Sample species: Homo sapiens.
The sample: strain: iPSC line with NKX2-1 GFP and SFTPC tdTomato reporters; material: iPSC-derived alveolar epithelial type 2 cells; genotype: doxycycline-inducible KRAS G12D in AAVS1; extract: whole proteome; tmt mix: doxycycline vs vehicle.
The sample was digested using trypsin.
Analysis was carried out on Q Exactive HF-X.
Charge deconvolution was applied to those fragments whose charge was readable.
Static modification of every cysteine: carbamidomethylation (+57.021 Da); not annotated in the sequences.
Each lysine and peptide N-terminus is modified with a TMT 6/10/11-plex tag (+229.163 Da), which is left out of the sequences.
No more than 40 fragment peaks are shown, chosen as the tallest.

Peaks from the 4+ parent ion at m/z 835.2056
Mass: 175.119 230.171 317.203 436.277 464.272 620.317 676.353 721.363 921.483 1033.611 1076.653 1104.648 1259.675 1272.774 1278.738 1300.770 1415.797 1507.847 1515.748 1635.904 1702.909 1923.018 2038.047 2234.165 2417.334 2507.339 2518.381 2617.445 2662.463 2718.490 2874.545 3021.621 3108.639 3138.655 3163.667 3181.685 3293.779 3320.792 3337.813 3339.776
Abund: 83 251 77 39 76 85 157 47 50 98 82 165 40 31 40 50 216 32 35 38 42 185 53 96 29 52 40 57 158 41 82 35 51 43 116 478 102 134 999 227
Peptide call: SFPDKAPVN(deam)GTEQTQKTVTPAYNR
Chance of being right: 99%
Modified residues: deamidation on N9 | Molecular formula: C139[13C]12H240N35[15N]3O46 | Error: +0.3 ppm | Matched intensity: 73% | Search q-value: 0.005 | Neutral mass: 3336.793 Da | Order not fixed by the main ion series: P3-D4, P7-V8, G10-E12, T14-Q15, P20-N23
Peak identities:
ion	m/z
precursor+	3337.813
cleaved tag	230.171
b9+	1415.797
y15+	1923.018
b6+	1104.648
y20+	2662.463
b4+	676.353
b5+	1033.611
y18+	2234.165
y5+	620.317
y1+	175.119
a6+	1076.653
y22+	2874.545
b1+	317.203
b2+	464.272
b18+	2617.445
y16+	2038.047
b8+	1300.770
y8+	921.483
y6+	721.363
b12+	1702.909
b19+	2718.490
y9+	1278.738
b17+	2518.381
a2+	436.277
y12+	1635.904
y23+	3021.621
y11+	1507.847
a8+	1272.774
b16+	2417.334